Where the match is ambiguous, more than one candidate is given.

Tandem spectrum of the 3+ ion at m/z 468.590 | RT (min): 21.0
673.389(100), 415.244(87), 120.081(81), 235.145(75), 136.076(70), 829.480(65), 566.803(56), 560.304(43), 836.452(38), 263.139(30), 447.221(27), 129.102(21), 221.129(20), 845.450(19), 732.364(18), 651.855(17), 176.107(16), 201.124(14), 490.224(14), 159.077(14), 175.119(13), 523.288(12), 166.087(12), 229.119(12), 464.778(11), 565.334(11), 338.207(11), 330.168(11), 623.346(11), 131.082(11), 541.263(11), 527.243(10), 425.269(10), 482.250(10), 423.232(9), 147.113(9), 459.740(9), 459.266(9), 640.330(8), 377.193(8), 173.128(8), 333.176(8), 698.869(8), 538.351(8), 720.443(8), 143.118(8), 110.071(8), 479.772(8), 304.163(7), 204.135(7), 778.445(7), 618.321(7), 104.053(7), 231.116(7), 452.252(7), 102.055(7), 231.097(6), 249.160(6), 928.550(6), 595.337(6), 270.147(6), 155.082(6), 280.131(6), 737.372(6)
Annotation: 566.803 is y10++, 845.450 is y7, 732.364 is y6, 651.855 is y12++, 490.224 is y4, 159.077 is b2, 175.119 is y1, 523.288 is y9++, 623.346 is y11++, 131.082 is a2, 423.232 is y7++, 479.772 is y8++, 304.163 is y2, 618.321 is y5, 102.055 is imm(E)
Peptide candidates: {"TGISSILNKGEER": "very high"}
Mods: none; Theoretical neutral mass: 1402.7416 Da; Intensity explained: 19%; Backbone bonds with an ion: 11 of 12; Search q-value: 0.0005; Protein match: Probable S-methyl-5'-thioinosine phosphorylase (mtaP, Q6M0T3); Position in protein: 8-20; Precursor neutral mass: 1402.748 Da; Order not shown by the fragments: G10-E11

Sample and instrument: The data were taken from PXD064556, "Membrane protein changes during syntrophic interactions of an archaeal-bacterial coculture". Species listed for the study: Nitratidesulfovibrio vulgaris str. Hildenborough and Methanococcus maripaludis S2. Digested with trypsin. Instrument = Orbitrap Exploris 480; fragmentation = HCD.